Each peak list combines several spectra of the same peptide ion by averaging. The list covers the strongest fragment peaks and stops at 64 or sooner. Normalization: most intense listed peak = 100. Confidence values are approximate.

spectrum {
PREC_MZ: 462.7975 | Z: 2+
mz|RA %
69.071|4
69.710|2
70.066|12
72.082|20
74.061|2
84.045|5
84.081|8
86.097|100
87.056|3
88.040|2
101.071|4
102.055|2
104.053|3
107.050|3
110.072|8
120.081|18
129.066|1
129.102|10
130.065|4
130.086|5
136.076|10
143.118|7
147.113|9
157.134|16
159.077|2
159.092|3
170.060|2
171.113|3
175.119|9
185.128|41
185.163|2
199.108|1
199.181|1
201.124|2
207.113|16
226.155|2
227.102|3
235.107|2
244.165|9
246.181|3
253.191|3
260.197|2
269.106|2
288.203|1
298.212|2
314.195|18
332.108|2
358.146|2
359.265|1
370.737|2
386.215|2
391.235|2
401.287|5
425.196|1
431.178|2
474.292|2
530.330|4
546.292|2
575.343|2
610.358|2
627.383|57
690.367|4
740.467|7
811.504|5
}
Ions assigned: 175.119 y1+ +R, 288.203 y2+ +L, 401.287 y3+ +L, 530.330 y4+ +E, 627.383 y5+ +P, 314.195 y5++, 740.467 y6+ +I, 370.737 y6++, 811.504 y7+ +A, 185.128 b2+ +IA, 298.212 b3+ +I, 610.358 y5-NH3+, 157.134 a2+, 199.108 PE-CO internal, 227.102 PE internal, 70.066 imm. P, 84.045 imm. E-H2O, 86.097 imm. L/I, 102.055 imm. E
Sequences that fit:
- IAIPELLR: very strong
Modifications: none
Intensity explained: 59%
Protein's organism: Escherichia coli

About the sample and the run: Taxon: Escherichia coli. Fragmentation method: HCD.